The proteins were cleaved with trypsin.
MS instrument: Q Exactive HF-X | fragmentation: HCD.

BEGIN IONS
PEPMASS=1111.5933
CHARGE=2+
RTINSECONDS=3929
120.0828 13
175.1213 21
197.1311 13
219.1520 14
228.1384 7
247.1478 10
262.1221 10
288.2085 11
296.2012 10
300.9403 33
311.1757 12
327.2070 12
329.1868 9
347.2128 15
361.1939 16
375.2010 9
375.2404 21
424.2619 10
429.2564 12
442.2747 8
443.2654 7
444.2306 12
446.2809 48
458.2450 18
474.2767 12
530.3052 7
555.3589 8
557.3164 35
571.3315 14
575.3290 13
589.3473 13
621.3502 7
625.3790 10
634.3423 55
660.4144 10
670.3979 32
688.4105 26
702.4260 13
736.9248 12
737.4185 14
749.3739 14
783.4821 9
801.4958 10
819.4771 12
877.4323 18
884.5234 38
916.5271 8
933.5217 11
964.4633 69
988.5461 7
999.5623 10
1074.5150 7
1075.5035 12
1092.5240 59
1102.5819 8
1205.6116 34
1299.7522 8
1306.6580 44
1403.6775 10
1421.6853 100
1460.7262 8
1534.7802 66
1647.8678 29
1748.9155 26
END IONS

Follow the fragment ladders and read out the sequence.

The precursor at m/z 1111.5933, charge 2+, has a neutral mass of 2221.172 Da.

y series (read from the C-terminus; start 19.018, water plus a proton):
y1 175.1213: +156.1035 = R
y2 288.2085: +113.0872 = L/I
y3 375.2404: +87.0319 = S
y4 446.2809: +71.0405 = A
y6 634.3423: +188.0614 = maybe G + M, or S + T; order not shown
y7 749.3739: +115.0316 = D
y8 877.4323: +128.0584 = Q
y9 964.4633: +87.0310 = S
y10 1092.5240: +128.0607 = Q
y11 1205.6116: +113.0876 = L/I
y12 1306.6580: +101.0464 = T
y13 1421.6853: +115.0273 = D
y14 1534.7802: +113.0949 = L/I
y15 1647.8678: +113.0876 = L/I
y16 1748.9155: +101.0477 = T
From the final y ion to the full peptide (MH+): 473.26 = a stretch of undetermined residues

Start at 1.007 (a proton) and follow the b series from the N-terminus:
b2 247.1478: +246.1405 = maybe F + V; order not shown
b(n) 361.1939: +114.0461 = perhaps N, or G + G
b(n) 474.2767: +113.0828 = L/I
b(n) 575.3290: +101.0523 = T
b(n) 688.4105: +113.0815 = L/I
b(n) 801.4958: +113.0853 = L/I
b(n) 916.5271: +115.0313 = D

Reading, N- to C-terminus: {246.1405}{114.0461}LTLLDTLQSQD{188.0614}ASLR (unresolved stretches are given as masses). L stands for leucine or isoleucine, which have the same mass.

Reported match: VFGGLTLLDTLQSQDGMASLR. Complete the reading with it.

VF weighs 246.137, for the gap of 246.1405.
GG weighs 114.043, for the gap of 114.0461.
GM weighs 188.062, for the gap of 188.0614.
The whole peptide comes to 2221.141 Da, against 2221.172 measured.

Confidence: very strong, 99%
Fragment matches: {"imm(F)": 120.0828, "y1": 175.1213, "a2": 219.1520, "int GGL": 228.1384, "b2": 247.1478, "int FGG": 262.1221, "y2": 288.2085, "int LQS-H2O": 311.1757, "int LQS": 329.1868, "b4": 361.1939, "y3": 375.2404, "y4-NH3": 429.2564, "y4": 446.2809, "b5": 474.2767, "b6-H2O": 557.3164, "b6": 575.3290, "y6": 634.3423, "a7": 660.4144, "b7-H2O": 670.3979, "b7": 688.4105, "y7": 749.3739, "b8-H2O": 783.4821, "b8": 801.4958, "y8": 877.4323, "b9": 916.5271, "y9": 964.4633, "b10-H2O": 999.5623, "y10-H2O": 1074.5150, "y10-NH3": 1075.5035, "y10": 1092.5240, "prec-H2O^2+": 1102.5819, "y11": 1205.6116, "y12": 1306.6580, "y13-H2O": 1403.6775, "y13": 1421.6853, "y14": 1534.7802, "y15": 1647.8678, "y16": 1748.9155}